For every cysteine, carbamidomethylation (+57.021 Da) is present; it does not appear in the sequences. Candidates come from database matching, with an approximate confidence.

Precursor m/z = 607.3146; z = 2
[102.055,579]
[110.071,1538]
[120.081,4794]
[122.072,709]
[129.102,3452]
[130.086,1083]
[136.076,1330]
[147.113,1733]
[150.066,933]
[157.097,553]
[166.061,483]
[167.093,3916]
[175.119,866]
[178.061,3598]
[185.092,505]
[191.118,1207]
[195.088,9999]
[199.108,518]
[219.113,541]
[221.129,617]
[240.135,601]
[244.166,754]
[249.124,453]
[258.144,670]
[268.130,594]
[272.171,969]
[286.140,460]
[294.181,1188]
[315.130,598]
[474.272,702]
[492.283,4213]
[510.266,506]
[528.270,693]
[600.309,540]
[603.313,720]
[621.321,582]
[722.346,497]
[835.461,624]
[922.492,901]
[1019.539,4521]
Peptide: GHPSTIEPTFK
Confidence: 0.99
Formula: C55H84N14O17
Theoretical neutral mass: 1212.6139 Da
Share of listed intensity explained: 77%
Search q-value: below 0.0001
Protein: DUF547 domain-containing protein (DPMN_100389, A0A9D4R7E5)
Location: 144-154
Precursor neutral mass: 1212.615 Da
Residues the ladder does not order: G1-H2, T5-I6, P8-T9
Annotated peaks:
[102.055,579] [imm. E]
[110.071,1538] [imm. H]
[120.081,4794] [imm. F]
[122.072,709] [unassigned]
[129.102,3452] [y1-H2O]
[130.086,1083] [y1-NH3]
[136.076,1330] [unassigned]
[147.113,1733] [y1]
[150.066,933] [unassigned]
[157.097,553] [int(PS-CO)]
[166.061,483] [unassigned]
[167.093,3916] [a2]
[175.119,866] [unassigned]
[178.061,3598] [unassigned]
[185.092,505] [int(PS)]
[191.118,1207] [unassigned]
[195.088,9999] [b2]
[199.108,518] [int(PT)]
[219.113,541] [unassigned]
[221.129,617] [int(TF-CO)]
[240.135,601] [unassigned]
[244.166,754] [unassigned]
[249.124,453] [int(TF)]
[258.144,670] [unassigned]
[268.130,594] [int(PST-H2O)]
[272.171,969] [unassigned]
[286.140,460] [int(PST)]
[294.181,1188] [y2]
[315.130,598] [unassigned]
[474.272,702] [y4-H2O]
[492.283,4213] [y4]
[510.266,506] [y9 2+]
[528.270,693] [int(PSTIE)]
[600.309,540] [unassigned]
[603.313,720] [y5-H2O]
[621.321,582] [y5]
[722.346,497] [b7]
[835.461,624] [y7]
[922.492,901] [y8]
[1019.539,4521] [y9]

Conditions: Sample from Dreissena rostriformis bugensis. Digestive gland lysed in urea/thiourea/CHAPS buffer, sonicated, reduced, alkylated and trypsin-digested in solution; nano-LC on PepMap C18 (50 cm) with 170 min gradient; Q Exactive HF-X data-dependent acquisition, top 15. For digestion, trypsin was used. Recorded on Q Exactive HF-X.